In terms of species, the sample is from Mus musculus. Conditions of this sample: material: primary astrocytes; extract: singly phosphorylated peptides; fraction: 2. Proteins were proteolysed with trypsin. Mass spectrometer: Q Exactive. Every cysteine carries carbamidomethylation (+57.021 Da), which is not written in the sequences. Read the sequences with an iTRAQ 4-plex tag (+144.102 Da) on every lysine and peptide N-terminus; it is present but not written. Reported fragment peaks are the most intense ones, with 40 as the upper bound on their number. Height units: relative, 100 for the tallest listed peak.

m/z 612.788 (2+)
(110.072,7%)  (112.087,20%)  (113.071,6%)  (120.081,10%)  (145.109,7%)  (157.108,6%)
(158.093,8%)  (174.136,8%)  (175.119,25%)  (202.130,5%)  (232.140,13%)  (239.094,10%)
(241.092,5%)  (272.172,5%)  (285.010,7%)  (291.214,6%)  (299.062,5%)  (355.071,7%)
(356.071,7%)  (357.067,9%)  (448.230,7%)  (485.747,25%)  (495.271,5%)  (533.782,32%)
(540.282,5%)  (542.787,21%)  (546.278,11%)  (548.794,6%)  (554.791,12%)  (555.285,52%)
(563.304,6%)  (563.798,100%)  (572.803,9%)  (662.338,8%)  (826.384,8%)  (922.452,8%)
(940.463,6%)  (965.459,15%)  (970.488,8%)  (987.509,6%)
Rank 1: GSSFRFS[Phospho]GR
ID confidence: probable, 95%
Modified residues: phosphorylation on S7
Monoisotopic mass: 1223.5570 Da
Bonds covered: 3 of 8
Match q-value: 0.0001
Protein: FERM, ARHGEF and pleckstrin domain-containing protein 1 (Farp1, F8VPU2)
Location: 334-342
Stretches of unproven order: S2-S7
Peaks accounted for: 112.087 is Imm-R-NH3, 120.081 is Imm-F, 145.109 is intact tag, 157.108 is y1-H2O, 158.093 is y1-NH3, 174.136 is a1, 175.119 is y1, 202.130 is b1, 232.140 is y2, 448.230 is y4-H3PO4, 563.798 is prec-H3PO4++, 662.338 is b5-NH3